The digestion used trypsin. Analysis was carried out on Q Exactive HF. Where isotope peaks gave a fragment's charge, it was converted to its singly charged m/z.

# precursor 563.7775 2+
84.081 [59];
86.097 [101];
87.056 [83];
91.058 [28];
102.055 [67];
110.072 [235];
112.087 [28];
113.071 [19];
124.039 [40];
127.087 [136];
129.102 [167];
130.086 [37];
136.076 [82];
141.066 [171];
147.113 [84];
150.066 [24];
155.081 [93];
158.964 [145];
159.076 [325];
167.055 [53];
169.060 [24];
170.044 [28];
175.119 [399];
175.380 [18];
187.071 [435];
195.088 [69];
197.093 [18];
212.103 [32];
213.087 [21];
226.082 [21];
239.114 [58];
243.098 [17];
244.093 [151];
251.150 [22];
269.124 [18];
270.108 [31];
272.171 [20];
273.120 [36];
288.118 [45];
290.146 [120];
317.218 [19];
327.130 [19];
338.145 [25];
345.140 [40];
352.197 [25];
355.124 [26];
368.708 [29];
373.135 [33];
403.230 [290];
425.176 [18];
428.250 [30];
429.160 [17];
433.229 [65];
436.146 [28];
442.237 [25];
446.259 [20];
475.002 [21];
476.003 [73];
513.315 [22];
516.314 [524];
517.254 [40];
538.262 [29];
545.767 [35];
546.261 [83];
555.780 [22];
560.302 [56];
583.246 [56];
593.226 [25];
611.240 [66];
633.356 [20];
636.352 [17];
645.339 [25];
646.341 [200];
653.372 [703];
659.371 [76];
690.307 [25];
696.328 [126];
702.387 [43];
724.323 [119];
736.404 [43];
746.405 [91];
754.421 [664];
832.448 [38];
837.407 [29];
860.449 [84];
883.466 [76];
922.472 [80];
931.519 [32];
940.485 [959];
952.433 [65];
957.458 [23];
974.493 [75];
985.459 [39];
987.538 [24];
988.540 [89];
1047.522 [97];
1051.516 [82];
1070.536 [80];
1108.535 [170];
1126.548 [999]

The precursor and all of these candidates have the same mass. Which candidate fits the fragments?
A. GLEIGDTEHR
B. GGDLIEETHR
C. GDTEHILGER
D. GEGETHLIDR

D

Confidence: firm
Peak labels: 1126.548 is parent, 940.485 is y8, 653.372 is y5, 754.421 is y6, 516.314 is y4, 187.071 is b2, 175.119 is y1, 159.076 is a2, 403.230 is y3, 110.072 is Imm-H, 244.093 is b3, 696.328 is a7, 290.146 is y2, 724.323 is b7, 86.097 is Imm-L/I, 1051.516 is y9-H2O, 922.472 is y8-H2O, 883.466 is y7, 102.055 is Imm-E, 611.240 is b6, 433.229 is y7-H2O++, 952.433 is b9, 239.114 is internal TH, 583.246 is a6, 288.118 is internal GET, 736.404 is y6-H2O, 345.140 is a4, 273.120 is y2-NH3, 373.135 is b4, 270.108 is internal GET-H2O, 368.708 is y6-H2O++, 837.407 is b8, 112.087 is Imm-R-NH3, 355.124 is b4-H2O, 442.237 is y7++, 593.226 is b6-H2O, 352.197 is internal THL, 169.060 is b2-H2O, 251.150 is internal HL, 226.082 is b3-H2O, 425.176 is internal GETH, 636.352 is y5-NH3